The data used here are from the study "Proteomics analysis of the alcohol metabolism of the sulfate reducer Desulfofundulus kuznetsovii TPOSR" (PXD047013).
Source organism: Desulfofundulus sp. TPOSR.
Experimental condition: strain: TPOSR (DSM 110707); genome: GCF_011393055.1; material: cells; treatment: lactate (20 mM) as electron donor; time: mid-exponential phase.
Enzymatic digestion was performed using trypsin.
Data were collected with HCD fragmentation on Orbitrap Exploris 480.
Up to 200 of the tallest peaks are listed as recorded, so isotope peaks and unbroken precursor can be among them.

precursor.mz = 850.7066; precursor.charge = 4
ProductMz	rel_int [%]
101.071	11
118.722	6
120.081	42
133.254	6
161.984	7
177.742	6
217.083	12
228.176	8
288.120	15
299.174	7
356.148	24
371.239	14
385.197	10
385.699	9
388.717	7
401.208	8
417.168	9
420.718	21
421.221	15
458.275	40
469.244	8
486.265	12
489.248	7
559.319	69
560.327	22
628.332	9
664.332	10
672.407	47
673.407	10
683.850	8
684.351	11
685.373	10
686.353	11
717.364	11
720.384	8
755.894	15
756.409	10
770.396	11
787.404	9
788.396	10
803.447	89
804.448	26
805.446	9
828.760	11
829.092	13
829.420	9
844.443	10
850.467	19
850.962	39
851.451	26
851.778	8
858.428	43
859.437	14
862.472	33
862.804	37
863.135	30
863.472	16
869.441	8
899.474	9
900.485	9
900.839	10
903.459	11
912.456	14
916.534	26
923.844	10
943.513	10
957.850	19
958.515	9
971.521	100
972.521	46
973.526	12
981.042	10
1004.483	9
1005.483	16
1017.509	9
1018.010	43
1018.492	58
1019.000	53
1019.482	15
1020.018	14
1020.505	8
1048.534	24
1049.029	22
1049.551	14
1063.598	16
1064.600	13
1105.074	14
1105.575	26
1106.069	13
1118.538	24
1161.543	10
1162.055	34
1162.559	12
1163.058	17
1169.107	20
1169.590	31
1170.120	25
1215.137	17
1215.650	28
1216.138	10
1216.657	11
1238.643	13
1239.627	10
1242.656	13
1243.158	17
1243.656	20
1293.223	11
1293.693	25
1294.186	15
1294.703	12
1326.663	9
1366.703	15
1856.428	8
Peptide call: RSEAEITALPEEIAAAKEEGIQFIMLTSPVR
Confidence: confident, 99%
Calculated mass: 3398.7756 Da | Precursor mass error: +6.4 ppm | Matched intensity: 51% | Bond coverage: 17 of 30 | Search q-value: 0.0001 | Protein: NADPH-dependent glutamate synthase beta chain (SAMN02745219_00786, A0A1M6CWT1) | Protein positions: 414-444 | Precursor neutral mass: 3398.797 Da
Matched peaks:
Q immonium: 101.071
F immonium: 120.081
int(SE): 217.083
int(SEA): 288.120
int(GIQ): 299.174
int(PEE): 356.148
y(3): 371.239
b(7)-H2O++: 385.197
b(7)-H2O++ isotope: 385.699
b(8)-H2O++: 420.718
b(8)-H2O++ isotope: 421.221
y(4): 458.275
b(9)++: 486.265
y(5): 559.319
y(5) isotope: 560.327
y(6): 672.407
y(6) isotope: 673.407
b(6): 686.353
b(13)++: 720.384
b(14)++: 755.894
b(7): 787.404
y(7): 803.447
y(7) isotope: 804.448
y(7) 2nd isotope: 805.446
b(23)+++: 828.760
b(23)+++ isotope: 829.092
b(23)+++ 2nd isotope: 829.420
b(8): 858.428
b(8) isotope: 859.437
y(8): 916.534
b(9): 971.521
b(9) isotope: 972.521
b(9) 2nd isotope: 973.526
y(18)++: 981.042
b(19)++: 1020.018
b(20)++: 1048.534
b(20)++ isotope: 1049.029
y(9): 1063.598
y(9) isotope: 1064.600
b(21)++: 1105.074
b(21)++ isotope: 1105.575
b(21)++ 2nd isotope: 1106.069
b(22)++: 1169.107
y(22)++: 1215.137
b(23)++: 1242.656
b(23)++ isotope: 1243.158
b(23)++ 2nd isotope: 1243.656
b(12): 1326.663